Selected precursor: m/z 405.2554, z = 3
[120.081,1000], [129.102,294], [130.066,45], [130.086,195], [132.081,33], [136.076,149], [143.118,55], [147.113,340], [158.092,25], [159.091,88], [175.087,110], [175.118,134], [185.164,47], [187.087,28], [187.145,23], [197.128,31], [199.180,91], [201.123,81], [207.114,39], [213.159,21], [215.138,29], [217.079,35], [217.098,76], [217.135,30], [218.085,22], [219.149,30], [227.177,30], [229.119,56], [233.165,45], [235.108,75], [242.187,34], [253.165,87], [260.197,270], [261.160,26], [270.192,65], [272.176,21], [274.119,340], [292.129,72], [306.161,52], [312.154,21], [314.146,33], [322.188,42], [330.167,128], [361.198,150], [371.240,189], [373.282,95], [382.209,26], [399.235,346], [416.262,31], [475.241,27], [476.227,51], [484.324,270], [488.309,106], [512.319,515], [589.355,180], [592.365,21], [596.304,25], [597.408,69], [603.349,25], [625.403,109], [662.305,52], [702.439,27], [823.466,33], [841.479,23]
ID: IREILTDILK
Probability: 0.99
Alternatives: none found
Elemental formula: C55H100N14O16 | Calculated mass: 1212.7442 Da | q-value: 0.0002 | Residues whose order the peaks leave open: I1-R2
Peak labels:
ion	m/z
y1	147.113
y2	260.197
y3	373.282
y3^2	187.145
y4	488.309
y5	589.355
y6	702.439
b2	270.192
b3	399.235
b4	512.319
b5	625.403
b7	841.479
y1-H2O	129.102
y1-NH3	130.086
y2-H2O	242.187
b2-NH3	253.165
b3-NH3	382.209
b7-H2O	823.466
a3	371.240
a4	484.324
a5	597.408
internal LTD-H2O	312.154
internal LTD	330.167

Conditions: Digestion: trypsin. Fragmentation was carried out by HCD, with Q Exactive HF as the instrument.